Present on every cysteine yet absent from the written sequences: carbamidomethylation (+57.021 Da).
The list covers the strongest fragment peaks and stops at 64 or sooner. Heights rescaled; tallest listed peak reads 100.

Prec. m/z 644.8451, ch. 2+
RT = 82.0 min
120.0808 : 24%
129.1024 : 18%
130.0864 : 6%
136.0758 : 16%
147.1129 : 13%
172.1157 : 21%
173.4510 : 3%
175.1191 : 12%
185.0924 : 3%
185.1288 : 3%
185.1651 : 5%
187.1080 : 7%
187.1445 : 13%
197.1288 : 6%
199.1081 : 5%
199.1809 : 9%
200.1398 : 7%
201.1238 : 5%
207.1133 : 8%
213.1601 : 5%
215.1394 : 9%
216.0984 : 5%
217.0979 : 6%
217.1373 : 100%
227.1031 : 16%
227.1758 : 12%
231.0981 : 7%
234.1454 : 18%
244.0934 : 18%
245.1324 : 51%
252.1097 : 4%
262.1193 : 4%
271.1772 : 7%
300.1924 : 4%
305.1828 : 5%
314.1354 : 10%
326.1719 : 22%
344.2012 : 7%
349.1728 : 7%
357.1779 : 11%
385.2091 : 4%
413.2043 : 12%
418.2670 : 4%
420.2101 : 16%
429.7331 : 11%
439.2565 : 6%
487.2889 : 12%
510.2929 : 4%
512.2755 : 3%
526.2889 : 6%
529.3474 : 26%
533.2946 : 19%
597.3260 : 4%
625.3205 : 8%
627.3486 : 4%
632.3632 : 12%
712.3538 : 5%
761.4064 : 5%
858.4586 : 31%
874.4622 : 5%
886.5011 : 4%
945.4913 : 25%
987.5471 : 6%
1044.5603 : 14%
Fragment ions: 147.1129 y1, 234.1454 y2, 349.1728 y3, 420.2101 y4, 533.2946 y5, 632.3632 y6, 761.4064 y7, 858.4586 y8, 429.7331 y8²⁺, 945.4913 y9, 1044.5603 y10, 245.1324 b2, 344.2012 b3, 129.1024 y1-H2O, 130.0864 y1-NH3, 217.1373 a2, 185.0924 int(SP), 185.1288 int(LA), 185.1651 int(LV-CO), 187.1080 int(VS), 199.1081 int(PE-CO), 213.1601 int(LV), 227.1031 int(PE), 300.1924 int(LVS), 314.1354 int(SPE), 326.1719 int(PEV), 413.2043 int(VSPE), 439.2565 int(PEVL), 510.2929 int(PEVLA), 625.3205 int(PEVLAD)
Leading candidate: MLVSPEVLADSK
Estimated confidence: 99%
Not ruled out: none
Modifications: none
Formula: C56H97N13O19S
Theoretical neutral mass: 1287.6744 Da
Error: +0.9 ppm
Share of listed intensity explained: 61%
Protein: Peptide chain release factor 1 (prfA, Q8R5W0)
Location: 26-37
Taxon: Fusobacterium nucleatum
Neutral mass: 1287.676 Da

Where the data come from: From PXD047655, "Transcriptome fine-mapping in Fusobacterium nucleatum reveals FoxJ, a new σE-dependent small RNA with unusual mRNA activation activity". The sample material stems from Fusobacterium nucleatum subsp. nucleatum ATCC 23726. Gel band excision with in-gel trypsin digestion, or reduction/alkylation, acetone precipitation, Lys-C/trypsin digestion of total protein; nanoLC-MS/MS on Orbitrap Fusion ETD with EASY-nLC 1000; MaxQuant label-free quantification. Digested with trypsin. MS instrument: Orbitrap Fusion | fragmentation: HCD.